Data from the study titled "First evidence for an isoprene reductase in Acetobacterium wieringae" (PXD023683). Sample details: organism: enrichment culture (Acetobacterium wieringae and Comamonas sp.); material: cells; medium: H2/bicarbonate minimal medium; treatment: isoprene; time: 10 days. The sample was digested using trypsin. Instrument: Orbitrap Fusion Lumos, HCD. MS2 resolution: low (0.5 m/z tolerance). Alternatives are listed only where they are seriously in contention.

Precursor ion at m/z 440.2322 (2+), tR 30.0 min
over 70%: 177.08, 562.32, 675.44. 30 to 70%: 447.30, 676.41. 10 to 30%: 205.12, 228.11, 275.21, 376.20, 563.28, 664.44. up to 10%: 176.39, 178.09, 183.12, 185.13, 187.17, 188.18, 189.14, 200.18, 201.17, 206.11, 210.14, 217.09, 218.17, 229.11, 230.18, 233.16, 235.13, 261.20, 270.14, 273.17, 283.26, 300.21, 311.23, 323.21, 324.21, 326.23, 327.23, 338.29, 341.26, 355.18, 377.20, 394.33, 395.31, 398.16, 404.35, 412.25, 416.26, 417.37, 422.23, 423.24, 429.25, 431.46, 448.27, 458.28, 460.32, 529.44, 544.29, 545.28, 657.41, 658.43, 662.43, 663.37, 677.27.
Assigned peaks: 218.17 is y2 +AK; 275.21 is y3 +G; 376.20 is y4 +T; 447.30 is y5 +A; 562.32 is y6 +D; 675.44 is y7 +L; 205.12 is b2 +GF; 662.43 is b7; 200.18 is y2-H2O; 429.25 is y5-H2O; 544.29 is y6-H2O; 657.41 is y7-H2O; 187.17 is b2-H2O; 300.21 is b3-H2O; 177.08 is a2; 377.20 is y4 isotope; 448.27 is y5 isotope; 563.28 is y6 isotope; 676.41 is y7 isotope
Possible sequences:
1. GFLDATGAK, 0.99
Monoisotopic mass: 878.4498 Da
Explained intensity: 72%
Backbone bonds with an ion: 6 of 8
Neutral mass: 878.450 Da
Residues whose order the peaks leave open: G1-F2, A8-K9